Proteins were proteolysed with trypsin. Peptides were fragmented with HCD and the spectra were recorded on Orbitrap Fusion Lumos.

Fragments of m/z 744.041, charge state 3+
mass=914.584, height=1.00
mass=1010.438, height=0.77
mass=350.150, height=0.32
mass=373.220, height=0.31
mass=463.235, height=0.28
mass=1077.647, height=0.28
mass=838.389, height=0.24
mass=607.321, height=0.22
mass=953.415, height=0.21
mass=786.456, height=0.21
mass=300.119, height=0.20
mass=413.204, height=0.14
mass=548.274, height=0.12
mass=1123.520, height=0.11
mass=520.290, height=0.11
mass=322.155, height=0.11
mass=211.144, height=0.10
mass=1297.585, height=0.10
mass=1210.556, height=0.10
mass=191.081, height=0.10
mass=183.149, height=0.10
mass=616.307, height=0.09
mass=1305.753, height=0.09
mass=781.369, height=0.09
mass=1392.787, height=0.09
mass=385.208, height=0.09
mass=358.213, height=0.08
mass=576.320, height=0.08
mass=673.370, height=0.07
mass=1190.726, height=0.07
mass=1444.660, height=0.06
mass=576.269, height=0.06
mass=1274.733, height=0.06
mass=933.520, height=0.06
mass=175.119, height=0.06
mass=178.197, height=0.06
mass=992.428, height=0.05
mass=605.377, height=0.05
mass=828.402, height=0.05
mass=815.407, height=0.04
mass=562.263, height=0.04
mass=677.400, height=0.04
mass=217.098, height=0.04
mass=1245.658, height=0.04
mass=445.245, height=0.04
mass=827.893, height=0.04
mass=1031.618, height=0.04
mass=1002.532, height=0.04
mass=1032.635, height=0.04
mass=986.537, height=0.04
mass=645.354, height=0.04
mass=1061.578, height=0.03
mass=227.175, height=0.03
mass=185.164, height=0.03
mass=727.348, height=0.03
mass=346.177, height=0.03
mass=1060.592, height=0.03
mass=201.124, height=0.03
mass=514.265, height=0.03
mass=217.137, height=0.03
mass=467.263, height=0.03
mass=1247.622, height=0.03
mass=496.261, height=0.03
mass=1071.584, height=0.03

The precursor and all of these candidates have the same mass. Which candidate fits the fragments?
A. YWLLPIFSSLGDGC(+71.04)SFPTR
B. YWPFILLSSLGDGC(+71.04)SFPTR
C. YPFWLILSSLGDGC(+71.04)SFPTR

Candidate A. b and y ions matched to peaks: 20 for A, 14 for B and 13 for C.

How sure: 90%
Fragment matches: 175.119 y1; 373.220 y3; 520.290 y4; 607.321 y5; 781.369 y6; 838.389 y7; 953.415 y8; 1010.438 y9; 1123.520 y10; 562.263 y10^2; 1210.556 y11; 1297.585 y12; 1444.660 y13; 827.893 y15^2; 350.150 b2; 463.235 b3; 576.320 b4; 673.370 b5; 786.456 b6; 933.520 b7; 992.428 y9-H2O; 322.155 a2; 183.149 int LP-CO; 201.124 int SL; 211.144 int LP; 227.175 int LL; 346.177 int FPT; 358.213 int PIF; 445.245 int PIFS; 828.402 y15^2 isotope